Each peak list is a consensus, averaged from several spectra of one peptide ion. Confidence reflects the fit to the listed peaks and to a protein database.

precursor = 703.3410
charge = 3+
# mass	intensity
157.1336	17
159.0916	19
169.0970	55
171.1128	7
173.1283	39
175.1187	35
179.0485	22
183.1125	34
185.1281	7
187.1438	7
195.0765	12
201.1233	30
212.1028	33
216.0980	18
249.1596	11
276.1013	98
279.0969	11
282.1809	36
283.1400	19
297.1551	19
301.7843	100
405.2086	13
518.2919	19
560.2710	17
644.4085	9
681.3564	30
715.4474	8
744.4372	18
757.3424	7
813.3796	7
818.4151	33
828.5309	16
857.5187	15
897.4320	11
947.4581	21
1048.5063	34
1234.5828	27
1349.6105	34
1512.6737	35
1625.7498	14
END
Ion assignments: 175.12 is y(1), 405.21 is y(3), 518.29 is y(4), 681.36 is y(5), 818.42 is y(6), 947.46 is y(7), 1048.51 is y(8), 1234.58 is y(9), 1349.61 is y(10), 1512.67 is y(11), 1625.75 is y(12), 813.38 is y(12)++, 897.43 is y(14)++, 201.12 is b(2), 183.11 is b(2)-H2O, 297.16 is b(3)-H2O, 173.13 is a(2), 157.13 is AL-CO internal, 169.10 is PA internal, 185.13 is AL internal, 212.10 is NP internal, 216.10 is TN internal, 279.10 is YD internal, 282.18 is PAL internal, 283.14 is NPA internal, 560.27 is PALYD internal, 159.09 is immonium W
Suggested sequence: VTNPALYDWTEHYLTER (prob. 99%)
Mods: none | Chemical formula: C96H138N24O30 | Matched intensity: 67% | Bond coverage: 13 of 16 | Source protein: Phage T7 exclusion protein (pifA, P96329) | Residues: 351-367 | Protein's organism: Escherichia coli | Residues the ladder does not order: V1-T2, P4-A5, T15-E16

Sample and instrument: Taxon: Escherichia coli. The fragments were produced by HCD.